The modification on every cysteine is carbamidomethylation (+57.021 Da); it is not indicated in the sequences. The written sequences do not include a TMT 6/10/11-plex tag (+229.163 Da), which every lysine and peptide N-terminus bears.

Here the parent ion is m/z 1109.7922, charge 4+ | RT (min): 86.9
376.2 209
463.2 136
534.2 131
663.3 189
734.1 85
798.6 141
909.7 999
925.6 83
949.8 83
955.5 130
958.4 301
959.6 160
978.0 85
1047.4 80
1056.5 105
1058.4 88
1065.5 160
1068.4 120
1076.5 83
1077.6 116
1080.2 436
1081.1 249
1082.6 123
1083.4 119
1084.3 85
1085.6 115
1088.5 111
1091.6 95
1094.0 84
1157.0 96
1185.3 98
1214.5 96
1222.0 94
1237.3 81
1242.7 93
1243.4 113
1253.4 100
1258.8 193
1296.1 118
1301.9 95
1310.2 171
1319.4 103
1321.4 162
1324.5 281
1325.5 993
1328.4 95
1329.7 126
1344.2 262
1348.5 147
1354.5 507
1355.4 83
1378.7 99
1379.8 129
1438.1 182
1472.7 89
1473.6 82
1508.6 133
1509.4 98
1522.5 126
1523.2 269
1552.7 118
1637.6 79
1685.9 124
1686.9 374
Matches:
1. SGDILGWPEYQWRPPM[Oxidation]PDNYPEGIDLVSDEAEASK, 0.98
Modified residues: oxidation on M16; Formula: C193[13C]8H297N45[15N]2O64S; Theoretical neutral mass: 4435.1360 Da; Error: +0.8 ppm; Explained intensity: 33%; Bond coverage: 11 of 34; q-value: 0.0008; Observed mass: 4435.140 Da
Annotated peaks:
y1	376.2
y2	463.2
y3	534.2
y4	663.3
b13++	909.7
b7	958.4
b7 13C	959.6
y8-H2O	1047.4
y8	1065.5
b16++	1080.2
y22++	1310.2
b20++	1324.5
b22++	1438.1
b24++	1522.5

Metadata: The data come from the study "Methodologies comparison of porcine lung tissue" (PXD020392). This one is from Sus scrofa domesticus. Recorded for this sample: material: lung tissue; tmt mix: control and hydrogen sulfide inhalation lung samples; fraction: fraction 4. The protein sample was treated with trypsin for digestion. Spectra from Orbitrap Fusion Lumos, fragmentation method CID. Low-resolution MS/MS; allow 0.5 m/z on fragment masses.